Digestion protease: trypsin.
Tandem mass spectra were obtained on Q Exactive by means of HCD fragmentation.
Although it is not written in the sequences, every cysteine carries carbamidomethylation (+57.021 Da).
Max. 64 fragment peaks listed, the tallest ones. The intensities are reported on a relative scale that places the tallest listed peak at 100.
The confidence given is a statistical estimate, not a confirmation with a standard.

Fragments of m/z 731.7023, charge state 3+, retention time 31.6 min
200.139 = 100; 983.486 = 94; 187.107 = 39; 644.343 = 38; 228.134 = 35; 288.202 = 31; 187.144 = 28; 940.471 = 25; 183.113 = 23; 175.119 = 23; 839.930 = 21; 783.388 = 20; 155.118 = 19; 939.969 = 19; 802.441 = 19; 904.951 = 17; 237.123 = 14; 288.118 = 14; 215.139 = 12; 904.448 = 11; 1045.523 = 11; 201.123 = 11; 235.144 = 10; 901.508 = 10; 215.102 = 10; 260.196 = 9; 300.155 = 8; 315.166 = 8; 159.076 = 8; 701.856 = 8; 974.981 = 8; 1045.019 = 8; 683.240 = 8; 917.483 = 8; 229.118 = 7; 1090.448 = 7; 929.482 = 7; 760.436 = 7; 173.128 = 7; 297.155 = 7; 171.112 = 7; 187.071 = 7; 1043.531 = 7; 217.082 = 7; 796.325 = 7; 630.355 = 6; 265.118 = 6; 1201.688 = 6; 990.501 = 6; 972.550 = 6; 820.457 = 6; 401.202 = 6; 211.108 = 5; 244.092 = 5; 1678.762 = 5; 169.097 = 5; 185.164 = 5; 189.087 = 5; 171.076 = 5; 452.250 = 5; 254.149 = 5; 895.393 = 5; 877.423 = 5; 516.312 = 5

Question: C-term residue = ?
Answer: Arginine [R].

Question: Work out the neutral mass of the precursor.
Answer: Evaluating 3 × (m/z − 1.00728) gives 2192.085 Da.

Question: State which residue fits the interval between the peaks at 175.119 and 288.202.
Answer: The residue mass of leucine or isoleucine (L/I) is 113.084, which matches the gap of 113.083.

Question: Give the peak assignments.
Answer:
y1 +R: 175.12
y2 +L: 288.20
y10^2: 644.34
y11^2 +D: 701.86
y12^2 +Y: 783.39
y13^2 +L: 839.93
y14^2 +E: 904.45
y15^2 +A: 939.97
y16^2 +S: 983.49
b2 +NI: 228.13
b3 +S: 315.17
y7-NH3: 929.48
y8-NH3: 1043.53
y16-NH3^2: 974.98
b2-NH3: 211.11
b3-H2O: 297.16
a2: 200.14
internal SA: 159.08
internal IS-CO: 173.13
internal IS-H2O: 183.11
internal DV-CO: 187.11
internal IS: 201.12
internal DV: 215.10
internal SAE: 288.12
internal ISAE: 401.20
y14^2 iso1: 904.95
y15^2 iso1: 940.47

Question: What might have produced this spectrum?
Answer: NISAELYDVQNPFREELR, probability 99%

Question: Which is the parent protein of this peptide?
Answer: N(4)-bis(aminopropyl)spermidine synthase (bpsA, B5Y8E1, Coprothermobacter proteolyticus), residues 185 to 202.